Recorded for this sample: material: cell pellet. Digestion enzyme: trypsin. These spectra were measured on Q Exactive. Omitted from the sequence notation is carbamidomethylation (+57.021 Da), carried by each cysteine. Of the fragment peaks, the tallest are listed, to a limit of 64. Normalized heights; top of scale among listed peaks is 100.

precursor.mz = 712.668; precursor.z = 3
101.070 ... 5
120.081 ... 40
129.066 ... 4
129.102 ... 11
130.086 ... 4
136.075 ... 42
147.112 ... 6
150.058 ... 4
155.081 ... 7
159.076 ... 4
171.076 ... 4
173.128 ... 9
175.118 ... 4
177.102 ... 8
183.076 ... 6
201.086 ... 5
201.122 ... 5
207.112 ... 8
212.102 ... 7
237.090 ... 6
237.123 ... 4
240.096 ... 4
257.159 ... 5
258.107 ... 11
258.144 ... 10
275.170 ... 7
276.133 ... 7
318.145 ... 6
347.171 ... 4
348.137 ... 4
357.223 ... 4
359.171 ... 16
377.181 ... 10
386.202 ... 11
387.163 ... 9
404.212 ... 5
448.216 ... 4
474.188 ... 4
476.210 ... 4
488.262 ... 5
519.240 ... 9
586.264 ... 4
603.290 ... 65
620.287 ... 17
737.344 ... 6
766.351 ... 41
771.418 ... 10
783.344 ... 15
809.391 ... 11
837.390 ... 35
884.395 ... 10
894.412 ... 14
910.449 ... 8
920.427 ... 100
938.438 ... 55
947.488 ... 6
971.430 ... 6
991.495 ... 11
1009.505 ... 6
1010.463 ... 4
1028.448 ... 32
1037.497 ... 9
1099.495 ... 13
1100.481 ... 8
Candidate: RTVMDYATVAGSTYTDEQK, 99%
PTMs: none
Explained intensity: 70%
Neutral mass: 2134.982 Da
Peak annotations:
b8-H2O	920.427
b5	603.290
b8	938.438
imm(Y)	136.075
b6	766.351
b7	837.390
y9	1028.448
y5	620.287
y6	783.344
y10	1099.495
y1-H2O	129.102
a7	809.391
internal EQ	258.107
y3-H2O	386.202
y7	884.395
y2-NH3	258.144
y4	519.240
b9	1037.497
internal TV-CO	173.128
y2	275.170
y8	971.430
a9	1009.505
y1	147.112
internal TV	201.122
y3	404.212
b4	488.262
y2-H2O	257.159
imm(Q)	101.070
b5-NH3	586.264
internal AG	129.066
internal EQ-H2O	240.096
b3	357.223
y1-NH3	130.086